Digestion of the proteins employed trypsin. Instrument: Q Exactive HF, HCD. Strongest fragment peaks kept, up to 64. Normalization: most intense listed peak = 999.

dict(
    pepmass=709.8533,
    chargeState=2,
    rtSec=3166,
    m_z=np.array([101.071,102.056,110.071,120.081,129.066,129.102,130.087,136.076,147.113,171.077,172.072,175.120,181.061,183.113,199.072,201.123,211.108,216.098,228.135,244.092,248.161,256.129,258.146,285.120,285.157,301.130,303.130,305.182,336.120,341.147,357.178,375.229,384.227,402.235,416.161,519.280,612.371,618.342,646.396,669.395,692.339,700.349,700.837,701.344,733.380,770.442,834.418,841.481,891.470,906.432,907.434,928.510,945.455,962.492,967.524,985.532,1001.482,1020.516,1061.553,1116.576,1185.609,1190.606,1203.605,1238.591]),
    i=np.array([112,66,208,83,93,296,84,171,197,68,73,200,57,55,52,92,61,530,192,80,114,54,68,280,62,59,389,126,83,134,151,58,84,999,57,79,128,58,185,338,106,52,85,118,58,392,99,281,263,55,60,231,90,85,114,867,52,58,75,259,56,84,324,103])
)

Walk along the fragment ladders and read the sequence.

The precursor m/z of 709.8533 at charge 2+ translates to a neutral mass of 1417.692 Da.

Series: y; read from: C-terminus; start: water plus a proton (19.018):
y1 147.113: +128.095 = K
y2 248.161: +101.048 = T
y3 305.182: +57.021 = G
y4 402.235: +97.053 = P
y6 612.371: +210.136 = possibly L/I + P (order not shown)
y7 669.395: +57.024 = G
y8 770.442: +101.047 = T
y9 841.481: +71.039 = A
y10 928.510: +87.029 = S
y11 985.532: +57.022 = G
y12 1116.576: +131.044 = M
y13 1203.605: +87.029 = S
Subtracting the last y ion from MH+: 215.09 = possibly N + T, or Q + S (order not shown)

b ions, from the N-terminus, starting at a proton (1.007):
b2 216.098: +215.091 = possibly N + T, or Q + S (order not shown)
b3 303.130: +87.032 = S

That gives (215.091 Da)SMGSATG(210.136 Da)PGTK; these steps do not settle the rest.

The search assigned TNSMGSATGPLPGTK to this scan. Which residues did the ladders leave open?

TN accounts for the 215.091 gap (calc. 215.091).
PL accounts for the 210.136 gap (calc. 210.137).
Whole peptide: calculated 1417.687 Da, measured 1417.692.

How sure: 0.99
Fragment annotation:
y1-H2O 129.102
y1-NH3 130.087
y1 147.113
b2-NH3 199.072
b2 216.098
y2 248.161
int(TGP) 256.129
b3-H2O 285.120
b3 303.130
y3 305.182
y4-H2O 384.227
y4 402.235
b4-H2O 416.161
y6 612.371
y7 669.395
precursor-NH3++ 701.344
y8 770.442
y9 841.481
y10 928.510
y11-H2O 967.524
y11 985.532
y12 1116.576
y13 1203.605